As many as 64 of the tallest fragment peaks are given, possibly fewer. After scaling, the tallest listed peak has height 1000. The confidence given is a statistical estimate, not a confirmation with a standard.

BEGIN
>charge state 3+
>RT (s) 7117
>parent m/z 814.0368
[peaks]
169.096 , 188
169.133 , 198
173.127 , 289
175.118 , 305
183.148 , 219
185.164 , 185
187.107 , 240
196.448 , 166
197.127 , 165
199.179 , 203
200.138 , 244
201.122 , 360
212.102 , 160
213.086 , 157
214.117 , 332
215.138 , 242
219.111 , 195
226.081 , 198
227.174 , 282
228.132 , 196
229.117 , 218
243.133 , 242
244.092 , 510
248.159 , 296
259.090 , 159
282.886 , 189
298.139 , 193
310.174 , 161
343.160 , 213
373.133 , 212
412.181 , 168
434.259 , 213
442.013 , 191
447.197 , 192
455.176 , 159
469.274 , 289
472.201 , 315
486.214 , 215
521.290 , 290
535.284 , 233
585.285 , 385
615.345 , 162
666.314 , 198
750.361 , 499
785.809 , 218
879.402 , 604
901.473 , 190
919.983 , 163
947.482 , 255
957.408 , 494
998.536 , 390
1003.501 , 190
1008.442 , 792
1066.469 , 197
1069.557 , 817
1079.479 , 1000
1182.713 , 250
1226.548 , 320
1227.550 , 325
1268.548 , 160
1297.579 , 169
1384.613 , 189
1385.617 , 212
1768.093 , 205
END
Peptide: VNEELENEVSAFAEENDSSVTK
Est. probability: 99%
PTMs: none
Molecular formula: C101H158N26O44
Calculated monoisotopic mass: 2439.0925 Da
Precursor mass error: -1.6 ppm
Intensity explained: 41%
Bonds covered: 15 of 21
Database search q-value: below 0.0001
Protein's organism: Sparus aurata
Measured neutral mass: 2439.089 Da
Fragment annotation: 214.117 is b2, 248.159 is y2, 343.160 is b3, 373.133 is int. NEE, 434.259 is y4, 455.176 is b4-NH3, 472.201 is b4, 486.214 is int. NEEL, 521.290 is y5, 585.285 is b5, 750.361 is y7, 879.402 is y8, 957.408 is b8, 1008.442 is y9, 1079.479 is y10, 1226.548 is y11, 1227.550 is y11 iso1, 1297.579 is y12, 1384.613 is y13, 1385.617 is y13 iso1

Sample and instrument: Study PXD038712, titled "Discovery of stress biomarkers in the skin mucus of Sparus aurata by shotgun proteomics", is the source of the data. organism=Sparus aurata. The sample: material: skin mucus; treatment: hypoxia. Enzymatic digestion was performed using trypsin. Instrument used: Q Exactive.